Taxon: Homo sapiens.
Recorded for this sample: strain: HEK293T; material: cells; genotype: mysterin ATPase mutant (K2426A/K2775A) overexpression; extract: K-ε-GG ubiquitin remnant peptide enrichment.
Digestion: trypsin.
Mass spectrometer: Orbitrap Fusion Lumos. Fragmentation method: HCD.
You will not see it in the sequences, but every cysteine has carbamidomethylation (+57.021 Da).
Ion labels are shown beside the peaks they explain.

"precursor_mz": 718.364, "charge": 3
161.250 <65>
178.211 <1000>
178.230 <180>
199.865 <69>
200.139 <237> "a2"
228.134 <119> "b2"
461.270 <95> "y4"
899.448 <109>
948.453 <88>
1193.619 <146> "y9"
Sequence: NIEPTEYIDDLFK[GG]LNSK (confidence 0.60) / anything else (confidence 0.40)